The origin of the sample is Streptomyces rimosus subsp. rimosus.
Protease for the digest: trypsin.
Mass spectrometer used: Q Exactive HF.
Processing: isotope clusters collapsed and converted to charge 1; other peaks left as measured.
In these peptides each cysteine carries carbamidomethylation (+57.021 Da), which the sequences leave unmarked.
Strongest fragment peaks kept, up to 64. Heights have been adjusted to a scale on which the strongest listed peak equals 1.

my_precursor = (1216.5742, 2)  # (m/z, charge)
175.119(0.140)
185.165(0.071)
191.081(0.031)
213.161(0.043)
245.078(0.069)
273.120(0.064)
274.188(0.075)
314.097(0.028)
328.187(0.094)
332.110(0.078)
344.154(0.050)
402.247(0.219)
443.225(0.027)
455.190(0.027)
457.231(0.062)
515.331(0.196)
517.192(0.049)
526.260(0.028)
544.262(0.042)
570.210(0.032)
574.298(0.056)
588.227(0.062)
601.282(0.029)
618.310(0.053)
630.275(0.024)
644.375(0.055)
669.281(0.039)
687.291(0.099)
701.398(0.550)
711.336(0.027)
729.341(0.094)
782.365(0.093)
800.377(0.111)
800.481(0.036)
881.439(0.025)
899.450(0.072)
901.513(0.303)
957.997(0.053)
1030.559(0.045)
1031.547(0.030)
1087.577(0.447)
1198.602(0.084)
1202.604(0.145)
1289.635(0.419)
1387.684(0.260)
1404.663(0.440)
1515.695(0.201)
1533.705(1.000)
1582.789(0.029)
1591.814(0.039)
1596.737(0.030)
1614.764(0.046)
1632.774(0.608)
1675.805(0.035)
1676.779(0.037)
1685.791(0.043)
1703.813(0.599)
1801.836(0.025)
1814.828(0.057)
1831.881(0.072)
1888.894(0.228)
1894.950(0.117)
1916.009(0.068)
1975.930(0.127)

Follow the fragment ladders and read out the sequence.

The precursor m/z of 1216.5742 at charge 2+ translates to a neutral mass of 2431.134 Da.

Beginning at water plus a proton (19.018), read the y ions from the C-terminus:
y1 175.119: +156.101 = R
y2 274.188: +99.069 = V
y3 402.247: +128.059 = Q
y4 515.331: +113.084 = L/I
y5 644.375: +129.044 = E
y6 701.398: +57.023 = G
y8 901.513: +200.115 = a gap that may be L/I + S, or T + V (this step gives no order)
y9 1030.559: +129.046 = E
y10 1087.577: +57.018 = G
y11 1202.604: +115.027 = D
y12 1289.635: +87.031 = S
y13 1404.663: +115.028 = D
y14 1533.705: +129.042 = E
y15 1632.774: +99.069 = V
y16 1703.813: +71.039 = A
y17 1831.881: +128.068 = Q
y18 1888.894: +57.013 = G
y19 1975.930: +87.036 = S
How far from the last y ion to MH+? 456.21 = residues not identified by this step

Reading the b ions from the N-terminus, with a proton (1.007) as the start:
b2 213.161: +212.154 = a gap that may be L/I + V (this step gives no order)
b3 328.187: +115.026 = D
b4 457.231: +129.044 = E
b5 544.262: +87.031 = S
b6 601.282: +57.020 = G
b7 729.341: +128.059 = Q
b8 800.377: +71.036 = A
b9 899.450: +99.073 = V

Result: <212.154>DESGQAVEDSDGE<200.115>GELQVR, incomplete where a mass is shown. I and L are not distinguished.

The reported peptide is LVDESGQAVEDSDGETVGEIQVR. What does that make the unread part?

212.154: LV, 212.152 by calculation
200.115: TV, 200.116 by calculation
The whole peptide comes to 2431.135 Da, against 2431.134 measured.

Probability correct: 0.99
Peak labels: 175.119: y1 | 185.165: a2 | 213.161: b2 | 245.078: int DE | 273.120: int SGQ | 274.188: y2 | 314.097: int DES-H2O | 328.187: b3 | 332.110: int DES | 402.247: y3 | 457.231: b4 | 515.331: y4 | 544.262: b5 | 601.282: b6 | 644.375: y5 | 701.398: y6 | 711.336: b7-H2O | 729.341: b7 | 782.365: b8-H2O | 800.377: b8 | 881.439: b9-H2O | 899.450: b9 | 901.513: y8 | 1030.559: y9 | 1087.577: y10 | 1202.604: y11 | 1289.635: y12 | 1404.663: y13 | 1515.695: y14-H2O | 1533.705: y14 | 1614.764: y15-H2O | 1632.774: y15 | 1685.791: y16-H2O | 1703.813: y16 | 1831.881: y17 | 1888.894: y18 | 1975.930: y19